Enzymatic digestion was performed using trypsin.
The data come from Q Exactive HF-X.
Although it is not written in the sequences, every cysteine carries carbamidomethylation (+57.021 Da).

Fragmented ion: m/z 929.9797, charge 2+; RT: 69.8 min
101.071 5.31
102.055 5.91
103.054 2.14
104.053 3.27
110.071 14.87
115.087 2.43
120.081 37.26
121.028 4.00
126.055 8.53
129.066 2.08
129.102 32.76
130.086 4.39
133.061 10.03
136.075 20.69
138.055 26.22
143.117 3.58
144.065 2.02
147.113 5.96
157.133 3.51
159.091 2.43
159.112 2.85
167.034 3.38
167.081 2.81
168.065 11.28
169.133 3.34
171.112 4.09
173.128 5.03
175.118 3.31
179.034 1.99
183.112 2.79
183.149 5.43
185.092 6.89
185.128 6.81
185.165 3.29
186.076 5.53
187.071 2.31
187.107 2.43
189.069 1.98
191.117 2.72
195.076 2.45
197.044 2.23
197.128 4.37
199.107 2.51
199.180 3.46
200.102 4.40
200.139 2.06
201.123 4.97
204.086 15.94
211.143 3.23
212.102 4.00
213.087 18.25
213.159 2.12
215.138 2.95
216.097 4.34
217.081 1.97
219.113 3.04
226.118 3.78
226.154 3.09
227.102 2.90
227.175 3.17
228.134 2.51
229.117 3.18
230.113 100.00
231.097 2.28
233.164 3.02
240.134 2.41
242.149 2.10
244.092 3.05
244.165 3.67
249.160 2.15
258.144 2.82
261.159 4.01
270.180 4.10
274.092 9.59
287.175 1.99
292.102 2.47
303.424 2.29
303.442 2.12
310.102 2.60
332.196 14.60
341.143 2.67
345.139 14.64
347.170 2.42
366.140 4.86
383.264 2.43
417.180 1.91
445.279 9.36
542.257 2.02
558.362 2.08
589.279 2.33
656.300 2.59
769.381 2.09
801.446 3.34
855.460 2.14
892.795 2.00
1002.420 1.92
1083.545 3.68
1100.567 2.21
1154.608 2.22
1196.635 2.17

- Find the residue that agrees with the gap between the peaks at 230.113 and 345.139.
  For a gap of 115.026, the match is aspartate (D), with residue mass 115.027.

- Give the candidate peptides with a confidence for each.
  1. AIFILNEANNLGMLDPN (90%)

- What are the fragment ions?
  imm. E at 102.055, imm. M at 104.053, imm. F at 120.081, y(1) at 133.061, a(2) at 157.133, b(2) at 185.128, y(2)-H2O at 212.102, y(2)-NH3 at 213.087, y(2) at 230.113, b(3) at 332.196, y(3) at 345.139, int. GMLD at 417.180, b(4) at 445.279, b(5) at 558.362, b(7) at 801.446, b(8)-NH3 at 855.460, b(10)-NH3 at 1083.545, b(10) at 1100.567, b(11)-NH3 at 1196.635

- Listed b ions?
  b2, b3, b4, b5, b7 and b10.

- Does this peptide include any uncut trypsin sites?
  No, none.

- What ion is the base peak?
  Ion y(2) is the peak at m/z 230.113: the last 2 residues (PN), charge 1+.